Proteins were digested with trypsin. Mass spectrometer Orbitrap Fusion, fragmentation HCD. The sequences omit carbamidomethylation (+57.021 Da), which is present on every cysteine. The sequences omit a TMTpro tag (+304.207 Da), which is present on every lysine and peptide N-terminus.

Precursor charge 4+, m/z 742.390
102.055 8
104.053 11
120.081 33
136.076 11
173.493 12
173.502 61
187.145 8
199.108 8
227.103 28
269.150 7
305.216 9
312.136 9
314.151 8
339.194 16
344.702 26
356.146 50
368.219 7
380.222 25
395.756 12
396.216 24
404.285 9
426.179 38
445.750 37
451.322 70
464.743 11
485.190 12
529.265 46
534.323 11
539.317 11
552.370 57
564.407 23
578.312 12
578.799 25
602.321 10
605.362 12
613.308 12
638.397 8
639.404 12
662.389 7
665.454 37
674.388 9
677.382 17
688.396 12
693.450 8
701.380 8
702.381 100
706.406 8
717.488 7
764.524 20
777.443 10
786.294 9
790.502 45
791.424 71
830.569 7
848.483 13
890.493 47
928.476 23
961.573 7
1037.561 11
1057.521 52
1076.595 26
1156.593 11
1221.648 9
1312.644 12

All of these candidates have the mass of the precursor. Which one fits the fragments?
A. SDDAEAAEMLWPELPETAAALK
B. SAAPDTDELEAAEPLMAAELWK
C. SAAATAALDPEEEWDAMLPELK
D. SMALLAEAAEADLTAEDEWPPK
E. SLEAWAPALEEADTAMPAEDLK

Option C. A count of matched b and y ions gives 3 for A, 2 for B, 12 for C, 1 for D and 2 for E.

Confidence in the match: very high, 99%
Fragment assignments: {"102.055": "E immonium", "104.053": "M immonium", "305.216": "intact tag", "395.756": "y4++", "451.322": "y1+", "534.323": "b3+", "564.407": "y2+", "605.362": "b4+", "688.396": "b5-H2O+", "693.450": "y3+", "706.406": "b5+", "777.443": "b6+", "790.502": "y4+", "848.483": "b7+", "961.573": "b8+", "1076.595": "b9+"}
Likely co-fragmented peptide: SFYPEEVSSMVLTK, charge 3, m/z 742.41; its peaks: b2+ 539.317, y2+ 552.370, y3+ 665.454, b3+ 702.381, y4+ 764.524, b5+ 928.476, b6+ 1057.521, b7+ 1156.593